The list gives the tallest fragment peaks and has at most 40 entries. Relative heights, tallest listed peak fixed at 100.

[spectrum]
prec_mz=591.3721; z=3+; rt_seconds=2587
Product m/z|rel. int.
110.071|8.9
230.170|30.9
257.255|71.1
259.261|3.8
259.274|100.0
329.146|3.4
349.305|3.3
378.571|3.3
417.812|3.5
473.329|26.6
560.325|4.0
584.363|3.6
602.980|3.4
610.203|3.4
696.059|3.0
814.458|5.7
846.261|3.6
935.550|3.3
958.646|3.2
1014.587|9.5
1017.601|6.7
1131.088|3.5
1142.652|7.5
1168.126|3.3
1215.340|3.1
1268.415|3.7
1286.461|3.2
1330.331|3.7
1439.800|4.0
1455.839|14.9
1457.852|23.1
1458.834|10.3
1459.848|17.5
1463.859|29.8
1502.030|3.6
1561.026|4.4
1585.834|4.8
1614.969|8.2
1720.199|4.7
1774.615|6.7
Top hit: [Acetyl]-ANTQK[TMT6plex]K[TMT6plex]QPK[TMT6plex]
Confidence in the match: 90%
Molecular formula: C70[13C]12H141N18[15N]3O21
Precursor error: +1.1 ppm
Taxon: Mytilus galloprovincialis
Order taken from the database: A1-T3, Q4-K5, K6-Q7, P8-K9
Marked peaks: 230.170 = tag ion; 473.329 = y2; 814.458 = b5; 584.363 = y3-NH3; 329.146 = b3; 958.646 = y4

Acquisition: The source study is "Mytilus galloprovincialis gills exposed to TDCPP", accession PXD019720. The material is from Mytilus galloprovincialis. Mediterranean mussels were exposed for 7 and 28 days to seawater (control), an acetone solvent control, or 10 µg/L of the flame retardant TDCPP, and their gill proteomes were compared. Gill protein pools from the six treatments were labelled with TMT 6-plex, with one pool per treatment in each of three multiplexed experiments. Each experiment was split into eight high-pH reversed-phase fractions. Sample conditions: run type: fraction series; material: gills; mixed conditions: control, solvent control (acetone) and TDCPP 10 µg/L at 7 and 28 days; extract: high pH reversed-phase peptide fraction; fraction: fraction 7. Proteolytic enzyme: trypsin. The measurements were made on LTQ Orbitrap Elite.